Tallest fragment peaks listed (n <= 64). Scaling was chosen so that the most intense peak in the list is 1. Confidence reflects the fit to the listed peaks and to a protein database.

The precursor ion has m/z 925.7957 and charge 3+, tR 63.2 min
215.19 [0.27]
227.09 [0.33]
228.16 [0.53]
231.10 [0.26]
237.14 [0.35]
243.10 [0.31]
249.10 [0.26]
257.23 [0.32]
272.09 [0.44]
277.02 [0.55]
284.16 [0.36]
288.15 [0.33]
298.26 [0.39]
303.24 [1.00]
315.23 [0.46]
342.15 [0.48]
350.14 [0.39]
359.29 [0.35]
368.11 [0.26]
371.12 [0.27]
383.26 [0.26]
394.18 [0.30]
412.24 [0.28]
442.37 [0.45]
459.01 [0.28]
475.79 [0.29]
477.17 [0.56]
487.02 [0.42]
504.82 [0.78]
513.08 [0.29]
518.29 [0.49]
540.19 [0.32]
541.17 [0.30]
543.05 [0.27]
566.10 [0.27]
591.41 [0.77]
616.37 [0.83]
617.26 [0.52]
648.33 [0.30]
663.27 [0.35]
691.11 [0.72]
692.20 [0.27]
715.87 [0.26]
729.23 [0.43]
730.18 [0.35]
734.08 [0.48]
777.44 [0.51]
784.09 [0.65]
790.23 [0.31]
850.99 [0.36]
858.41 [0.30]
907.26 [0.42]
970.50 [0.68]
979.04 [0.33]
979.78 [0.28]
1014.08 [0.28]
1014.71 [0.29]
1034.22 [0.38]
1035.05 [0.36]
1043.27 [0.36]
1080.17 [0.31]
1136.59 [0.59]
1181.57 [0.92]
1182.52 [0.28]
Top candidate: (pyro)-QETYWQQQFSGDLPILELPTDKR
Posterior probability: 99%
Error: +3.6 ppm
Cleavages seen: 14 of 22
Protein match: Plipastatin synthase subunit D (ppsD, P94459)
Species: Bacillus subtilis
Ion assignments:
y2: 303.24
b3: 342.15
y9^2: 543.05
y5: 616.37
y11^2: 648.33
b5: 691.11
b5 iso1: 692.20
y6: 729.23
y13^2: 734.08
y14^2: 777.44
y15^2: 850.99
y7: 858.41
y17^2: 979.04
y18^2: 1043.27
y19^2: 1136.59
y10: 1181.57
y10 iso1: 1182.52

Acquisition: The material is from Bacillus subtilis subsp. subtilis NCIB 3610 = ATCC 6051 = DSM 10. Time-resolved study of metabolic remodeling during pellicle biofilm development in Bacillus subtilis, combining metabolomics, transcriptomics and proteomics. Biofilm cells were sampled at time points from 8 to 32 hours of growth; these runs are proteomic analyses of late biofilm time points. The sample: strain: NCIB 3610; material: pellicle biofilm cells; time: 32 h. Digestion was done with trypsin. Dissociation method: HCD. Fragment masses are of low resolution, good to about 0.5 m/z.